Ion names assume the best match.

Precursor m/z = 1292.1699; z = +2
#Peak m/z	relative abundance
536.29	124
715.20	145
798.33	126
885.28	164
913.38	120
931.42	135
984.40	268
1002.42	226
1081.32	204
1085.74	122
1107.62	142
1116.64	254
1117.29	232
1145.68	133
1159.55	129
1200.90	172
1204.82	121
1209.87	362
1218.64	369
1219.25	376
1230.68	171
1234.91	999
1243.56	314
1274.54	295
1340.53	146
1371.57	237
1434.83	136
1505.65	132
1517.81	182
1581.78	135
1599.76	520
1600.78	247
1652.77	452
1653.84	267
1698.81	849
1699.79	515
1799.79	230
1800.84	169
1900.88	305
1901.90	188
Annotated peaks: 536.29 -> y5 | 885.28 -> y8 +TTF | 984.40 -> y9 +V | 1340.53 -> y12 +KEV | 1581.78 -> y14 +KL | 1652.77 -> y15 +A | 1085.74 -> y20 2+ | 1234.91 -> y23 2+ +GQI | 715.20 -> b7 | 931.42 -> b9 +TD | 1002.42 -> b10 +A | 1243.56 -> b12 +KL | 1371.57 -> b13 +K | 1599.76 -> b15 +EV | 1698.81 -> b16 +V | 1799.79 -> b17 +T | 1900.88 -> b18 +T | 1116.64 -> b21 2+ +FLA | 1218.64 -> b23 2+ +GF | 798.33 -> b8-H2O | 913.38 -> b9-H2O | 1600.78 -> b15 M+1 | 1653.84 -> y15 M+1 | 1699.79 -> b16 M+1 | 1800.84 -> b17 M+1 | 1901.90 -> b18 M+1
Peptide matches:
#1 DGQITEATDAKLKEVVTTFLAGFE (firm, 99%)
Modified residues: none; Matched intensity: 73%; Bonds covered: 14 of 23; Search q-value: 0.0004; Precursor neutral mass: 2582.325 Da; Order not fixed by the main ion series: G2-I4, T5-A7, T8-D9, K11-L12, E14-V15, L20-A21, G22-F23

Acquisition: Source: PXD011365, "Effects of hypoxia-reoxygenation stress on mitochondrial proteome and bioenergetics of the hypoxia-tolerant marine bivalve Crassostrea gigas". organism=Magallana gigas. Sample conditions: material: gill mitochondria. Digestion protease: trypsin. How were the ions fragmented? By CID. Expect fragment mass errors of up to 0.5 m/z.